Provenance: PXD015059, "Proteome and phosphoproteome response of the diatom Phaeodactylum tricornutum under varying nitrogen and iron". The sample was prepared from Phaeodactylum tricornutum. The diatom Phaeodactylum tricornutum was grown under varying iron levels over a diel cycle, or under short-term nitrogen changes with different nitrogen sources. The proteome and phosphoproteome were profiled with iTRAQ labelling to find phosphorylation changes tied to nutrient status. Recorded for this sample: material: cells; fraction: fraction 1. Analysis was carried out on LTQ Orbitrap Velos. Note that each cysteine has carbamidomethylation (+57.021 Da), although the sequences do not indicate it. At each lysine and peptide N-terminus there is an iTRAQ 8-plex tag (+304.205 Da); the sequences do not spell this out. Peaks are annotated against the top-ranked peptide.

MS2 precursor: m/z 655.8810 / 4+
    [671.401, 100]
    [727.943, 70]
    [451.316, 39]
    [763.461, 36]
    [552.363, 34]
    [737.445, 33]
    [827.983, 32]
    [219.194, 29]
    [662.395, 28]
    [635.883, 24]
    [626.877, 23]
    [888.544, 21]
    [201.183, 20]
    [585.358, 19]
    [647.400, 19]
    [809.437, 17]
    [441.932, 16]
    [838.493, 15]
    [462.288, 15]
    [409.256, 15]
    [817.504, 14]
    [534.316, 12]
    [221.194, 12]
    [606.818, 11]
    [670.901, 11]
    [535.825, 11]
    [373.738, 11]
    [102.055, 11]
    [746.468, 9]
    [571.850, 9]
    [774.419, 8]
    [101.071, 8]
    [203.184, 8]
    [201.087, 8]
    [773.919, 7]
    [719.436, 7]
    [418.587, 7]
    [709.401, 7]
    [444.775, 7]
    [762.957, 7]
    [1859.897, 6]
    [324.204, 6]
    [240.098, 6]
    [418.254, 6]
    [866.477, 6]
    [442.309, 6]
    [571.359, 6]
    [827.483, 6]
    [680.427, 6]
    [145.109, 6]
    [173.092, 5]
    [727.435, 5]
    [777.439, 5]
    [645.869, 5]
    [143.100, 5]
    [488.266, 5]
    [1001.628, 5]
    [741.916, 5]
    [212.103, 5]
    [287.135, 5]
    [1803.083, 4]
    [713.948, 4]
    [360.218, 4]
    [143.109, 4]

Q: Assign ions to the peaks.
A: {"451.32": "y1 +K", "552.36": "y2 +T", "680.43": "y3 +Q", "737.45": "y4 +G", "838.49": "y5 +T", "462.29": "b3^2 +KAD", "535.83": "b4^2 +F", "585.36": "b5^2 +V", "635.88": "b6^2 +T", "671.40": "b7^2 +A", "727.94": "b8^2 +L", "763.46": "b9^2 +A", "827.98": "b10^2 +E", "719.44": "y4-H2O", "360.22": "y4-H2O^2", "626.88": "b6-H2O^2", "173.09": "int TA", "201.09": "int AE", "287.14": "int QTG", "101.07": "imm Q", "102.06": "imm E"}

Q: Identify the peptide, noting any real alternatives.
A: KADFVTALAEQTGQTK
Confidence in the match: very high
Other possibilities: none

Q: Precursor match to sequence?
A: The computed m/z is 655.8823; the error is therefore -1.9 ppm.

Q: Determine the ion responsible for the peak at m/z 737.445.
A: The ion y4 gives the peak at m/z 737.445; it corresponds to the last 4 residues (GQTK), charge 1+.

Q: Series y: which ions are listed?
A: y1, y2, y3, y4 and y5.

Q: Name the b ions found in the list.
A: b3, b4, b5, b6, b7, b8, b9 and b10.